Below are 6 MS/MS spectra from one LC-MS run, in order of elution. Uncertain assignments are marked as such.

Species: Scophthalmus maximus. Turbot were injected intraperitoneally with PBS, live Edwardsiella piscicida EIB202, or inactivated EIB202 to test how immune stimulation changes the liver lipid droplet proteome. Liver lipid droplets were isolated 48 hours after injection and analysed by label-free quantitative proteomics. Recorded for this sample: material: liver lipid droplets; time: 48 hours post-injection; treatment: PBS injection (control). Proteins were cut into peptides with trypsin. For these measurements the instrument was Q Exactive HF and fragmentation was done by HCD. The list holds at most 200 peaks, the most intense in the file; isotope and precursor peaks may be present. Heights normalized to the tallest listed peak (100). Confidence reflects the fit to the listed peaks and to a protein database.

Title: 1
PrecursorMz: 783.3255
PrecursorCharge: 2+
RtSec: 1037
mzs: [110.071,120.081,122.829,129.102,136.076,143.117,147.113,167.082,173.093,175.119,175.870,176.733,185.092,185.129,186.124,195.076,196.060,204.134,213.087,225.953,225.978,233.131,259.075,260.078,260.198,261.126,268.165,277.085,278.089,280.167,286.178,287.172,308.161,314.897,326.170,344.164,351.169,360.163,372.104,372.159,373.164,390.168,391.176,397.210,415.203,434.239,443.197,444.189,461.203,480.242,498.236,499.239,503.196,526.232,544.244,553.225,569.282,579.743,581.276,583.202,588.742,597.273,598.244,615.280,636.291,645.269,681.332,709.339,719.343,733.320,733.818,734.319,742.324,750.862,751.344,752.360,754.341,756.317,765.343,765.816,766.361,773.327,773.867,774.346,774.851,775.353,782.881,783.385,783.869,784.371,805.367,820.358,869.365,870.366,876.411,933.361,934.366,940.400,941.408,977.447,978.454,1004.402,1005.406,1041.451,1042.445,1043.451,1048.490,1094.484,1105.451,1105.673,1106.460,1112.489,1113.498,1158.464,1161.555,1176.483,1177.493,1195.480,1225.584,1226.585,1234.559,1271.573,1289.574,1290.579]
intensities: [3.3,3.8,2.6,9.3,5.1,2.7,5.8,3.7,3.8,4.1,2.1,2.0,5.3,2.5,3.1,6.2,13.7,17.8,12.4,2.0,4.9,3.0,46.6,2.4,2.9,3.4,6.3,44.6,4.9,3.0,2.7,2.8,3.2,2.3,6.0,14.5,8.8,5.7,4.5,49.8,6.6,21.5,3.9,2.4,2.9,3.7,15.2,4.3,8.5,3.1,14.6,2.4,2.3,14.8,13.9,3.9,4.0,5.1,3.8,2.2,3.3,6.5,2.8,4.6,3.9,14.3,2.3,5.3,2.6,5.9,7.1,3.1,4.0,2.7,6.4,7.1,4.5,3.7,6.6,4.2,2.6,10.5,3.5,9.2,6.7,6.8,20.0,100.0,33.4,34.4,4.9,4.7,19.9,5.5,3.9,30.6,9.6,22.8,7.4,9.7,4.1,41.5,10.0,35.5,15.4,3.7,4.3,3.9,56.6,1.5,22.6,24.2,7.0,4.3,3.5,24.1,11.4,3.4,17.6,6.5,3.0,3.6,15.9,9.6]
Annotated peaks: immonium F = 120.081, y1-H2O+ = 129.102, y1+ = 147.113, internal-AT = 173.093, internal-LA = 185.129, y2-H2O+ = 186.124, y2+ = 204.134, b2-CH4SO+ = 213.087, internal-M(+15.99)L-CO = 233.131, b2-H2O+ = 259.075, b2-H2O+ 13C = 260.078, internal-M(+15.99)L = 261.126, b2+ = 277.085, b2+ 13C = 278.089, b3-CH4SO+ = 326.170, b3-H2O+ = 372.159, b3-H2O+ 13C = 373.164, b3+ = 390.168, b4-CH4SO+ = 397.210, b4-H2O+ = 443.197, b4+ = 461.203, b5-H2O+ = 544.244, y9++ = 553.225, y10-H2O++ = 579.743, y10++ = 588.742, b6-H2O+ = 615.280, y11-H2O++ = 636.291, y5+ = 645.269, y6-NH3+ = 756.317, y6+ = 773.327, y7+ = 933.361, y7+ 13C = 934.366, y8+ = 1004.402, y8+ 13C = 1005.406, y9+ = 1105.451, y9+ 13C = 1106.460, y10-H2O+ = 1158.464, y10+ = 1176.483, y10+ 13C = 1177.493, y11-H2O+ = 1271.573, y11+ = 1289.574, y11+ 13C = 1290.579
Assignment: EM(+15.99)LATAC(+57.02)QMFM(+31.99)GK
ID confidence: toss-up, 55%
Not ruled out: EM(+15.99)LATAC(+57.02)QM(+31.99)FMGK (long shot, 35%)
Measured neutral mass: 1564.636 Da

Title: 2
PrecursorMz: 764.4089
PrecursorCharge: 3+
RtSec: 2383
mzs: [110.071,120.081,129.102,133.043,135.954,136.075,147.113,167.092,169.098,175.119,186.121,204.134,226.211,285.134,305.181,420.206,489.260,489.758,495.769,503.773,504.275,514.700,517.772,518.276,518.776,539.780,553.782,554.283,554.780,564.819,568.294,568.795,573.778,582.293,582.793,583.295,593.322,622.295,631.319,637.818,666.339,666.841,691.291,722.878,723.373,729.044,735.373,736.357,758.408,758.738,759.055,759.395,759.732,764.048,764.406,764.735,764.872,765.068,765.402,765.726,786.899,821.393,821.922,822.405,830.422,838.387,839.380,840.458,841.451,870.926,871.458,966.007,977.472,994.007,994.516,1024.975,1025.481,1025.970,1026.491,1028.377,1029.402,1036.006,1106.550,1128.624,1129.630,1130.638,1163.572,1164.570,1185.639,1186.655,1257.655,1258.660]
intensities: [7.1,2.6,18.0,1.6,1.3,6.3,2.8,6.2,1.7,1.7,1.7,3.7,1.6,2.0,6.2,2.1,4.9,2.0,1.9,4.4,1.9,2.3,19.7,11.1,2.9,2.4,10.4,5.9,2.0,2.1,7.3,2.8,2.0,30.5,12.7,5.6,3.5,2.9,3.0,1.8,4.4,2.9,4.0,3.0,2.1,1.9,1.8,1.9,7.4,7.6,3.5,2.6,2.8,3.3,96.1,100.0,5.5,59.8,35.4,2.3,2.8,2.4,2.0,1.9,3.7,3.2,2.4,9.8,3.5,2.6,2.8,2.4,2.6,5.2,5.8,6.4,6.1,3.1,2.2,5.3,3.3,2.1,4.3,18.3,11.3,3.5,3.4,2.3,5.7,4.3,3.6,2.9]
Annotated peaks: immonium H = 110.071, y1-H2O+ = 129.102, y1+ = 147.113, internal-PA = 169.098, y2-H2O+ = 186.121, y2+ = 204.134, y3+ = 305.181, y4+ = 420.206, b9++ = 517.772, b9++ 13C = 518.276, b9++ 13C2 = 518.776, y11++ = 564.819, b10-NH3++ = 573.778, b10++ = 582.293, b10++ 13C = 582.793, b10++ 13C2 = 583.295, b11-NH3++ = 622.295, b12++ = 666.339, b12++ 13C = 666.841, b13++ = 722.878, b13++ 13C = 723.373, prec-H2O+++ = 758.408, prec-H2O+++ 13C = 758.738, prec+++ = 764.406, prec+++ 13C = 764.735, prec+++ 13C2 = 765.068, prec+++ 13C3 = 765.402, b14++ = 786.899, b15-NH3++ = 821.922, b15++ = 830.422, b8+ = 840.458, b16-NH3++ = 871.458, b18++ = 994.007, b18++ 13C = 994.516, b19-NH3++ = 1036.006, y11+ = 1128.624, y11+ 13C = 1129.630, y11+ 13C2 = 1130.638, b10+ = 1163.572, b10+ 13C = 1164.570, y12+ = 1257.655, y12+ 13C = 1258.660
Assignment: RLEAELGAH(+57.02)EPAIQSVLDTGK
ID confidence: likely, 70%
Measured neutral mass: 2290.205 Da

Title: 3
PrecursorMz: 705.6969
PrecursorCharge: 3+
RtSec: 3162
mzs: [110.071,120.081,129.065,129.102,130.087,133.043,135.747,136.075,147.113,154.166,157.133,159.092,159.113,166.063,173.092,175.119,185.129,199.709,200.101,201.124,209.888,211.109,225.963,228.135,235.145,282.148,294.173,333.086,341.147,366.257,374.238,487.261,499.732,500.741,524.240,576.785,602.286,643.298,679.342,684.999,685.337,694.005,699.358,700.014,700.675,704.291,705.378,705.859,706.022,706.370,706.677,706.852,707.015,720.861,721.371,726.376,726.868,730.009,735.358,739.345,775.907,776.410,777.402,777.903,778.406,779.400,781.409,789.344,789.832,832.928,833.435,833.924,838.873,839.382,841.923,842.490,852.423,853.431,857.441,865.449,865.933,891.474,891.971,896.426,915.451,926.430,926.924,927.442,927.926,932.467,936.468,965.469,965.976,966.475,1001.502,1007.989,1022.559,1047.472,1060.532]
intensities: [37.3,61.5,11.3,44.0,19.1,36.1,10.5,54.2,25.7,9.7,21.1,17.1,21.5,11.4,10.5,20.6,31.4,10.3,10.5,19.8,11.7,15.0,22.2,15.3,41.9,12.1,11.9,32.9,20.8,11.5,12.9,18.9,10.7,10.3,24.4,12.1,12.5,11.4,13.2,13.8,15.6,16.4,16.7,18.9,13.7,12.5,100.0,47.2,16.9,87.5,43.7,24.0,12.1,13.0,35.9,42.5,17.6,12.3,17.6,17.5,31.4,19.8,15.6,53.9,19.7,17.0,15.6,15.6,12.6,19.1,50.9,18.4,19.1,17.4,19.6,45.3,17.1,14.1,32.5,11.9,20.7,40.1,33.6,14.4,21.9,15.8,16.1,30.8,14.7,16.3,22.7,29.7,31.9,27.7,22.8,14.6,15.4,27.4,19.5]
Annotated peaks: immonium H = 110.071, immonium Y = 136.075, a2+ = 157.133, y1+ = 175.119, b2+ = 185.129, y5+ = 487.261, y9-NH3++ = 499.732, y10++ = 576.785, y6+ = 602.286, prec-H2O+++ = 699.358, y13++ = 726.376, y7+ = 739.345, y14++ = 775.907, y14++ 13C = 776.410, y8+ = 852.423, y8+ 13C = 853.431, y15++ = 857.441, y17++ = 965.469, y17++ 13C = 965.976, y17++ 13C2 = 966.475
Assignment: LATDYVSVLHYLHDSPAGR as its M+1 isotope
ID confidence: near certain, 99%
Modified residues: none | Formula: C95H144N26O29 | Bond coverage: 10 of 18 | Measured neutral mass: 2114.069 Da (M+1 peak)

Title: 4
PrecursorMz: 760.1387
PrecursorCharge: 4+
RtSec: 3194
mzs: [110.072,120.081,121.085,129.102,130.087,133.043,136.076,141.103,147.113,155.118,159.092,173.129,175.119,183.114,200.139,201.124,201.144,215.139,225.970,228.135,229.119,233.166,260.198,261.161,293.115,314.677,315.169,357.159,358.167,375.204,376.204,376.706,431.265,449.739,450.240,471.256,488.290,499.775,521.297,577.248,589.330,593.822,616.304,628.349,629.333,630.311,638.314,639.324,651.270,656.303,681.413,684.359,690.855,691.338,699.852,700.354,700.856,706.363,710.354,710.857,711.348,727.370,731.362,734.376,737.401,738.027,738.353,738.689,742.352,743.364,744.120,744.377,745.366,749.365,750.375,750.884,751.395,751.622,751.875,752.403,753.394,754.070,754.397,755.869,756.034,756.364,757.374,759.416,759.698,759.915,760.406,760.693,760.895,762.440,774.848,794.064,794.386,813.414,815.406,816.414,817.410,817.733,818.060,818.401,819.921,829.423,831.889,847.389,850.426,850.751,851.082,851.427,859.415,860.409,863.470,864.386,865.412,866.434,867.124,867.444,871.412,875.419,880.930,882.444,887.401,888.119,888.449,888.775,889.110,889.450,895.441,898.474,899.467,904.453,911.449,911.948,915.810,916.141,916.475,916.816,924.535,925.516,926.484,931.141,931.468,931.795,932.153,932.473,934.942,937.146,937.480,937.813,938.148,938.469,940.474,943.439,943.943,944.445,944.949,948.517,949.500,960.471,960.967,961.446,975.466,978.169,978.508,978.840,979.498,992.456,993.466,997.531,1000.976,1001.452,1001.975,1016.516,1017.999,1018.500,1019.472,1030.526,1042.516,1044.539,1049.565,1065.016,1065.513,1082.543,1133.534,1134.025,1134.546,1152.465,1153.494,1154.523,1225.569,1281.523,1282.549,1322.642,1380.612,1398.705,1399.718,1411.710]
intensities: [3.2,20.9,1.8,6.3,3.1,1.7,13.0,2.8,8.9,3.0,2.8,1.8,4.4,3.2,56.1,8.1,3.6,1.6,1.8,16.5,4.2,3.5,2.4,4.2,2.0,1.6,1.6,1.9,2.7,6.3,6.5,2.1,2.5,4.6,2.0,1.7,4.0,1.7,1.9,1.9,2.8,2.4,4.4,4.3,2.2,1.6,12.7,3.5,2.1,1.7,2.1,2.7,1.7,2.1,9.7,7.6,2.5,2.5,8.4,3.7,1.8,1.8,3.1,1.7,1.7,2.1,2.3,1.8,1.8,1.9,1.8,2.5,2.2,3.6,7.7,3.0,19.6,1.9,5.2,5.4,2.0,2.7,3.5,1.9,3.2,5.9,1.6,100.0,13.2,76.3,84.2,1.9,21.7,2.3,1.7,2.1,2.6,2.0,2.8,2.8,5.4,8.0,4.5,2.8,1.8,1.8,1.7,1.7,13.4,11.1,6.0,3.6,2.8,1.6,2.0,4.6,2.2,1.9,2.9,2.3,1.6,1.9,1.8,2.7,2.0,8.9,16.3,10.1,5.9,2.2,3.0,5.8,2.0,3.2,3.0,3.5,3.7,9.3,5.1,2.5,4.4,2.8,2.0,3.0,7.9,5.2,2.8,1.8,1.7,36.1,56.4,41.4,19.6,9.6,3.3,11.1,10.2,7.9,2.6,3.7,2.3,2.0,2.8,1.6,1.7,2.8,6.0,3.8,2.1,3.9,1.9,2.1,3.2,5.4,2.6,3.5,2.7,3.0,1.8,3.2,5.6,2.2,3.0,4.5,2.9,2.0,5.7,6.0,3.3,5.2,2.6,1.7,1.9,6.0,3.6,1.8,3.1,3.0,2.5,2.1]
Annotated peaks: immonium H = 110.072, immonium F = 120.081, immonium F 13C = 121.085, y1-H2O+ = 129.102, y1-NH3+ = 130.087, y1+ = 147.113, immonium W = 159.092, internal-LS-CO = 173.129, internal-LS-H2O = 183.114, a2+ = 200.139, internal-LS = 201.124, a2+ 13C = 201.144, b2+ = 228.135, internal-IF-CO = 233.166, y2+ = 260.198, internal-IF = 261.161, b3+ = 375.204, internal-FLVA = 431.265, b4-NH3+ = 471.256, b4+ = 488.290, y5+ = 521.297, y10++ = 593.822, y12-H2O++ = 690.855, y12-NH3++ = 691.338, y12++ = 699.852, y12++ 13C = 700.354, y12++ 13C2 = 700.856, y19+++ = 710.354, b14-H2O++ = 753.394, y20+++ = 756.034, y20+++ 13C = 756.364, y7+ = 762.440, y22+++ = 817.410, b15++ = 819.921, y23+++ = 850.426, y15++ = 859.415, y24+++ = 888.119, y24+++ 13C = 888.449, y17-CH4SO++ = 911.449, y17-CH4SO++ 13C = 911.948, y17-NH3++ = 934.942, y25+++ = 937.146, y25+++ 13C = 937.480, y25+++ 13C2 = 937.813, y25+++ 13C3 = 938.148, y17++ = 943.439, y17++ 13C = 943.943, y17++ 13C2 = 944.445, y17++ 13C3 = 944.949, y8+ = 948.517, y18-NH3++ = 992.456, y18++ = 1000.976, y9+ = 1049.565, y19++ = 1065.016, y19++ 13C = 1065.513, y20++ = 1133.534, y12+ = 1398.705, y12+ 13C = 1399.718
Assignment: NIFLVALHKDPAGM(+15.99)DPDHTWQLSSSLK as its M+1 isotope
ID confidence: near certain, 98%
Modified residues: oxidation on M14 | Formula: C136H210N36O41S | Bond coverage: 17 of 26 | Measured neutral mass: 3036.526 Da (M+1 peak)

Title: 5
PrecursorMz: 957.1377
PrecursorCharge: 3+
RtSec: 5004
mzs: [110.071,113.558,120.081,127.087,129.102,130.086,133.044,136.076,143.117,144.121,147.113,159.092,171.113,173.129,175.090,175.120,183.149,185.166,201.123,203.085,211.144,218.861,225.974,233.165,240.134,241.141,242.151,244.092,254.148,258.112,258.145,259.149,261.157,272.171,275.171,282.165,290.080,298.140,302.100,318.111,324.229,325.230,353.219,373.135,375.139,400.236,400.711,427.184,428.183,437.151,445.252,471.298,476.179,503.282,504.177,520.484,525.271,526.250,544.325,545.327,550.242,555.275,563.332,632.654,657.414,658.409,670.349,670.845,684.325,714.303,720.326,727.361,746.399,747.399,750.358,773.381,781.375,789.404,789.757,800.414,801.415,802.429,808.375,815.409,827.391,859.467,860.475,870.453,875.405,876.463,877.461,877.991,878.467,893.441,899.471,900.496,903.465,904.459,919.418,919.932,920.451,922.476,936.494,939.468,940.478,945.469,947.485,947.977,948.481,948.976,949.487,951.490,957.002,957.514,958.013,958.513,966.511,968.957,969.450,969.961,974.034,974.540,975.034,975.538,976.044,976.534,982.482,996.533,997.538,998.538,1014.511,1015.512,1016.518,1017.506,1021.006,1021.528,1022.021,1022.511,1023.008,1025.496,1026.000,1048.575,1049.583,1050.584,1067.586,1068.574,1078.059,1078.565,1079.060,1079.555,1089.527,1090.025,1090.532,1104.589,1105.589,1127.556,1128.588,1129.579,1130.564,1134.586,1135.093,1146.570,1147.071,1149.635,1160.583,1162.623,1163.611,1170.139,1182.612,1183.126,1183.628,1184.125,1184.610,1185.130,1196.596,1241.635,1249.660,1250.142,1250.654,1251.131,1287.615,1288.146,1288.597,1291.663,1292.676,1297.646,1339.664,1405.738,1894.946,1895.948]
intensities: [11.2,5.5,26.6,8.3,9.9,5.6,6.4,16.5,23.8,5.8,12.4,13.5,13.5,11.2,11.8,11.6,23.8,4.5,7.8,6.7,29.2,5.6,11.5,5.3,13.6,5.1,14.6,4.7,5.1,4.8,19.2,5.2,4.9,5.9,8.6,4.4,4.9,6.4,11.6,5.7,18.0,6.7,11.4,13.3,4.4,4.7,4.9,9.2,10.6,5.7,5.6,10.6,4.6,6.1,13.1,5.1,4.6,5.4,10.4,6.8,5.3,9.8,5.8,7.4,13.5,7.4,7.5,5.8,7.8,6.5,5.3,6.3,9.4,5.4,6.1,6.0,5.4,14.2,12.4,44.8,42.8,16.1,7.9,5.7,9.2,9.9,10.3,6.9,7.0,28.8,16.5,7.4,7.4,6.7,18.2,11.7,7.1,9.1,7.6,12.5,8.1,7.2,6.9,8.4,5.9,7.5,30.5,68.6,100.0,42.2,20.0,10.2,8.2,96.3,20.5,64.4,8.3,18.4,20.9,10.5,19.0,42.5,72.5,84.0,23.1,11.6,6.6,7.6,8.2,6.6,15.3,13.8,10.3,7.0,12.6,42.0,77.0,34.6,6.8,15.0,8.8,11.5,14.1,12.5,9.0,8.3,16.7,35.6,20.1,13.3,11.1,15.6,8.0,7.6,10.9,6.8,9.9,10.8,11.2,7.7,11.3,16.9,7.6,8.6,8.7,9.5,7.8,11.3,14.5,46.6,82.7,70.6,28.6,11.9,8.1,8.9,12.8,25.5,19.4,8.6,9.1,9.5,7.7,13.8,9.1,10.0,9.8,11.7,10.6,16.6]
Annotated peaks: immonium H = 110.071, immonium F = 120.081, immonium C(cam) = 133.044, a2+ = 175.090, y1+ = 175.120, b2+ = 203.085, b3+ = 318.111, b4+ = 375.139, b5+ = 504.177, b8+ = 827.391, y7+ = 860.475, y17-NH3++ = 939.468, y17++ = 947.977, y17++ 13C = 948.481, y17++ 13C2 = 948.976, y8+ = 997.538, y8+ 13C = 998.538, y18++ = 1021.528, y18++ 13C = 1022.021, y9+ = 1068.574, y19++ = 1078.059, y19++ 13C = 1078.565, y19++ 13C2 = 1079.060, y19++ 13C3 = 1079.555, y20++ = 1134.586, y20++ 13C = 1135.093, y21++ = 1183.126, y21++ 13C = 1183.628, y21++ 13C2 = 1184.125, b12+ = 1241.635, y17+ = 1894.946, y17+ 13C = 1895.948
Assignment: AMDGEPIIFPGLDESEVAHLLC(+57.02)GLQ(+0.98)R as its M+1 isotope
ID confidence: toss-up, 50%
Measured neutral mass: 2868.391 Da (M+1 peak)

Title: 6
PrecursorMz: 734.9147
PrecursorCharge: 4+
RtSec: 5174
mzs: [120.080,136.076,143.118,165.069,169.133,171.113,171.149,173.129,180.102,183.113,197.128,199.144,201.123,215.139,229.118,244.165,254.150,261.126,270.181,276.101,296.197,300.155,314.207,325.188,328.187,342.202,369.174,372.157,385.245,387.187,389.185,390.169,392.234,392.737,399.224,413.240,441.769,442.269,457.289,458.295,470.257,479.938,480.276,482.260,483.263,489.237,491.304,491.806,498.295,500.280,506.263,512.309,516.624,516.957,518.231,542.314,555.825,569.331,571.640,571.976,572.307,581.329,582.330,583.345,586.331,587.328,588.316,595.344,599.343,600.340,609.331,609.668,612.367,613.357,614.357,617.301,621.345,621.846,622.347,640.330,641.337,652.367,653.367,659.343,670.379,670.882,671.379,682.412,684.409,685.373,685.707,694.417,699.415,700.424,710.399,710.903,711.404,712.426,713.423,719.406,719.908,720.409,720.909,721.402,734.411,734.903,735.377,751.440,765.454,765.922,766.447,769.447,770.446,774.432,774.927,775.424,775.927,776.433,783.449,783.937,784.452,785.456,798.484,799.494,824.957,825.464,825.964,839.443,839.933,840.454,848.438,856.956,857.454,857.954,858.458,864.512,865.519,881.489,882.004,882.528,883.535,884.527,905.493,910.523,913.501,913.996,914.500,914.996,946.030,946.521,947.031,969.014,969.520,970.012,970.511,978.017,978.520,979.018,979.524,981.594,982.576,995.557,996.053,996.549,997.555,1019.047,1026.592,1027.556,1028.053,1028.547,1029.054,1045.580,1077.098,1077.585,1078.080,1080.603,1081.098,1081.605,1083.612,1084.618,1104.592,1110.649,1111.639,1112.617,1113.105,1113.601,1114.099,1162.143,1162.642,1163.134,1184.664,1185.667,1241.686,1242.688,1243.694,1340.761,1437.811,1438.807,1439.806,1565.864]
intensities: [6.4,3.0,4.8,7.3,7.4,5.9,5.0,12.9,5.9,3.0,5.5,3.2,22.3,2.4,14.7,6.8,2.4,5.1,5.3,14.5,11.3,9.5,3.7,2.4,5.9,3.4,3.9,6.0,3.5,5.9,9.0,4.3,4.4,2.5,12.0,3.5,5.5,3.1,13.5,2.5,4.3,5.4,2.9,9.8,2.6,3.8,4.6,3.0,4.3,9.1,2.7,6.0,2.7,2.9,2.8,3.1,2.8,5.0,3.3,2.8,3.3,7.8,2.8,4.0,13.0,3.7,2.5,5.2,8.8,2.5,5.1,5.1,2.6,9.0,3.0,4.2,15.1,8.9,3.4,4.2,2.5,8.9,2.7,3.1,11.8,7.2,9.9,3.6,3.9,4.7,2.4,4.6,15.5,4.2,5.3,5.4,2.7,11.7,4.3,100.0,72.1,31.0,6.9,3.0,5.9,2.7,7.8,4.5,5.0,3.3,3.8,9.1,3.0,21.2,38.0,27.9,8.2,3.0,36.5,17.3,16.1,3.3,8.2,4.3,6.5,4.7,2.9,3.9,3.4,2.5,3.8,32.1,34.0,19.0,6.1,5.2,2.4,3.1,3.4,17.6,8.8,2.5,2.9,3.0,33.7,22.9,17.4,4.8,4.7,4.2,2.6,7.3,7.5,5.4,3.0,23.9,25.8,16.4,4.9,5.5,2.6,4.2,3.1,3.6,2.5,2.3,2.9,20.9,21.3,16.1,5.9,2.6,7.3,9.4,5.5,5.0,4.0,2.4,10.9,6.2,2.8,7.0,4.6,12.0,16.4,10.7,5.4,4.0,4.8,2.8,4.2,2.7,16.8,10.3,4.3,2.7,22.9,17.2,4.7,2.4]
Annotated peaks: internal-VA-CO = 143.118, internal-PV-CO = 169.133, internal-VA = 171.113, internal-VV-CO = 171.149, a2+ = 173.129, b2-H2O+ = 183.113, internal-PV = 197.128, internal-VV = 199.144, b2+ = 201.123, internal-DL = 229.118, y2+ = 244.165, internal-PVG = 254.150, internal-LM(+15.99) = 261.126, internal-VAV = 270.181, internal-M(+15.99)Q = 276.101, b3-H2O+ = 296.197, internal-LAD = 300.155, b3+ = 314.207, internal-QPV = 325.188, internal-DLV = 328.187, internal-VEL = 342.202, internal-ELM(+15.99)-H2O = 372.157, b4+ = 385.245, internal-SLAD = 387.187, internal-LM(+15.99)Q = 389.185, internal-ELM(+15.99) = 390.169, internal-ADLV = 399.224, internal-LADL = 413.240, y4+ = 457.289, y4+ 13C = 458.295, y14+++ = 479.938, y14+++ 13C = 480.276, b5-H2O+ = 482.260, b5-H2O+ 13C = 483.263, internal-VELM(+15.99) = 489.237, b5+ = 500.280, internal-ELM(+15.99)Q = 518.231, y10++ = 542.314, y16+++ = 571.640, y16+++ 13C = 571.976, y16+++ 13C2 = 572.307, y5+ = 586.331, y5+ 13C = 587.328, b6-H2O+ = 595.344, y17+++ = 609.331, y17+++ 13C = 609.668, b6+ = 613.357, b6+ 13C = 614.357, y12++ = 621.345, y12++ 13C = 621.846, y12++ 13C2 = 622.347, y19+++ = 685.373, y19+++ 13C = 685.707, b7-H2O+ = 694.417, y6+ = 699.415, y6+ 13C = 700.424, y14-H2O++ = 710.399, y14-NH3++ = 710.903, y14-NH3++ 13C = 711.404, b7+ = 712.426, b7+ 13C = 713.423, y14++ = 719.406, y14++ 13C = 719.908, y14++ 13C2 = 720.409, y14++ 13C3 = 720.909, b8-H2O+ = 765.454, y15-H2O++ = 774.432, y15-NH3++ = 774.927, y15-NH3++ 13C = 775.424, y15-NH3++ 13C2 = 775.927, y15-NH3++ 13C3 = 776.433, b8+ = 783.449, b8+ 13C = 784.452, b8+ 13C2 = 785.456, y7+ = 798.484, y7+ 13C = 799.494, y16-CH4SO++ = 824.957, y16-CH4SO++ 13C = 825.464, y16-CH4SO++ 13C2 = 825.964, y16-NH3++ = 848.438, y16++ = 856.956, y16++ 13C = 857.454, y16++ 13C2 = 857.954, y16++ 13C3 = 858.458, b9-H2O+ = 864.512, b9-H2O+ 13C = 865.519, b9+ = 882.528, b9+ 13C = 883.535, y8+ = 913.501, y8+ 13C = 914.500, y18-H2O++ = 969.014, y18-H2O++ 13C = 969.520, y18++ = 978.017, y18++ 13C = 978.520, y18++ 13C2 = 979.018, y18++ 13C3 = 979.524, b10+ = 981.594, y19-CH4SO++ = 995.557, y19-CH4SO++ 13C = 996.053, y19-CH4SO++ 13C2 = 996.549, y19-NH3++ = 1019.047, y9+ = 1026.592, y19++ = 1027.556, y19++ 13C = 1028.053, y19++ 13C2 = 1028.547, y19++ 13C3 = 1029.054, y20++ = 1077.098, y21-CH4SO++ = 1080.603, y21-CH4SO++ 13C = 1081.098, y21-CH4SO++ 13C2 = 1081.605, y10+ = 1083.612, y10+ 13C = 1084.618, b11+ = 1110.649, y21++ = 1112.617, y22++ = 1162.143, y22++ 13C = 1162.642, y22++ 13C2 = 1163.134, y11+ = 1184.664, y11+ 13C = 1185.667, y12+ = 1241.686, y12+ 13C = 1242.688, y12+ 13C2 = 1243.694, y13+ = 1340.761, y14+ = 1437.811, y14+ 13C = 1438.807, y14+ 13C2 = 1439.806, y15+ = 1565.864
Assignment: ISLADLVAVVELM(+15.99)QPVGTGLDVLEGRPK as its M+1 isotope
ID confidence: near certain, 99%
Modified residues: oxidation on M13 | Formula: C130H223N33O41S | Bond coverage: 24 of 27 | Measured neutral mass: 2935.630 Da (M+1 peak)